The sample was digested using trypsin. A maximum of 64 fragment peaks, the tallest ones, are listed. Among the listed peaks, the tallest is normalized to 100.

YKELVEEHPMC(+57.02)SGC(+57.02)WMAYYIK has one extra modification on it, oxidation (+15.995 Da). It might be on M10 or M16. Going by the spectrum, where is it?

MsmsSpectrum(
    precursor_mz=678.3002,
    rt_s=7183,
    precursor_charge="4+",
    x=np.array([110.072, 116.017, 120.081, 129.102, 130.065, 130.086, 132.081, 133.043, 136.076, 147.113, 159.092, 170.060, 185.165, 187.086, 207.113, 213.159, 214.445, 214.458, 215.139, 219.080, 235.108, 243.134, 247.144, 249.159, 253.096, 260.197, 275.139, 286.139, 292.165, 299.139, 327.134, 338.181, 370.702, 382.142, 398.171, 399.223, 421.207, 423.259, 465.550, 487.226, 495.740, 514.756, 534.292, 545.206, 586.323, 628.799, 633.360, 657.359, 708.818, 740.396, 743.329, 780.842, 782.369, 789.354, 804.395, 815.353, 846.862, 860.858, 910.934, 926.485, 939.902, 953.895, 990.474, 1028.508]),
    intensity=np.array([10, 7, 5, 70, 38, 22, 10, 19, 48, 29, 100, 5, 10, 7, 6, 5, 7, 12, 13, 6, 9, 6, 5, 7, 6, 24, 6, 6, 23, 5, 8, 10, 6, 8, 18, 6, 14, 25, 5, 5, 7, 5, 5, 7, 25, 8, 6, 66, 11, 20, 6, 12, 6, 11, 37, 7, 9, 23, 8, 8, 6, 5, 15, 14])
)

The site of modification is M16; the peptide is YKELVEEHPMC(+57.02)SGC(+57.02)WM(+15.99)AYYIK. When tested against y6 at 804.395, b14^2+ at 860.858 and y7 at 990.474, the placement at M16 holds and the placement at M10 does not.

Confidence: confident
Marked peaks: imm. H = 110.072, y1-H2O = 129.102, y1-NH3 = 130.086, imm. C(cam) = 133.043, imm. Y = 136.076, y1 = 147.113, imm. W = 159.092, internal LV-CO = 185.165, internal AY-CO = 207.113, internal LV = 213.159, internal EL-CO = 215.139, internal M(+15.99)A = 219.080, internal AY = 235.108, internal EL = 243.134, y2 = 260.197, b2-NH3 = 275.139, b2 = 292.165, internal YY-CO = 299.139, internal YY = 327.134, internal M(+15.99)AY = 382.142, internal AYY = 398.171, b3 = 421.207, y3 = 423.259, y7-NH3^2+ = 487.226, y7^2+ = 495.740, b8^2+ = 514.756, b4 = 534.292, internal M(+15.99)AYY = 545.206, y4 = 586.323, b10^2+ = 628.799, b5 = 633.360, y5 = 657.359, b11^2+ = 708.818, y6-CH4SO = 740.396, b12-H2O^2+ = 743.329, b13^2+ = 780.842, y6 = 804.395, b14^2+ = 860.858, b15^2+ = 953.895, y7 = 990.474, b8 = 1028.508